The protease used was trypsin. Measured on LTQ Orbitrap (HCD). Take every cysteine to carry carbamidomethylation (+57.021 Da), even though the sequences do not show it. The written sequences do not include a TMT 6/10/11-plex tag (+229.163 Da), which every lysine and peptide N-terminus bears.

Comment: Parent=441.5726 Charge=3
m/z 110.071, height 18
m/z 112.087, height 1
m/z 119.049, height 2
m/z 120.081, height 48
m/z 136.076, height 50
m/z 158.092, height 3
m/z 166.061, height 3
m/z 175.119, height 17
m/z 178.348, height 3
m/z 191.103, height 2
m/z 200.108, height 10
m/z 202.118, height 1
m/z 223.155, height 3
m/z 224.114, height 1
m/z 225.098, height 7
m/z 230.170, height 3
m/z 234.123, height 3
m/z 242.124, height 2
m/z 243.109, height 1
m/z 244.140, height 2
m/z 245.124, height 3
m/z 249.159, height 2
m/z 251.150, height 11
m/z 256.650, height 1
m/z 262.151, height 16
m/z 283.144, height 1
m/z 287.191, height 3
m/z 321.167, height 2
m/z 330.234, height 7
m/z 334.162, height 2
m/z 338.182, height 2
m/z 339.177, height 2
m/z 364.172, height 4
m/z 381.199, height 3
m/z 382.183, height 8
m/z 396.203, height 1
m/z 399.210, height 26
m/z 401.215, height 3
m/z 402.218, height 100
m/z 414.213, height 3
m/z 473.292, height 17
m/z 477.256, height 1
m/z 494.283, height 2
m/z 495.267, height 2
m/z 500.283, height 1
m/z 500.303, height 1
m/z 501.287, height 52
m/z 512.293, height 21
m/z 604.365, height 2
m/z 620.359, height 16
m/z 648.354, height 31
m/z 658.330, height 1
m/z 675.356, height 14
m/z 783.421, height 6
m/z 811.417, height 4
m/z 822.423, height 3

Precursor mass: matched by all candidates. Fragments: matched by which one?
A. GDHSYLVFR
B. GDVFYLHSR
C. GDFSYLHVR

B (GDVFYLHSR). Ion types: b and y; matched: 3 for A, 14 for B and 3 for C.

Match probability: 99%
Labelled peaks: 110.071 [imm. H], 112.087 [imm. R-NH3], 120.081 [imm. F], 136.076 [imm. Y], 158.092 [y1-NH3], 175.119 [y1], 191.103 [y3-H2O(2+)], 200.108 [y3(2+)], 223.155 [internal LH-CO], 225.098 [internal HS], 230.170 [intact tag], 244.140 [y2-H2O], 245.124 [y2-NH3], 251.150 [internal LH], 256.650 [y4(2+)], 262.151 [y2], 287.191 [b1], 338.182 [y5(2+)], 381.199 [y3-H2O], 382.183 [y3-NH3], 399.210 [y3], 402.218 [b2], 414.213 [internal YLH], 473.292 [a3], 494.283 [y4-H2O], 495.267 [y4-NH3], 501.287 [b3], 512.293 [y4], 620.359 [a4], 648.354 [b4], 658.330 [y5-NH3], 675.356 [y5], 783.421 [a5], 811.417 [b5], 822.423 [y6]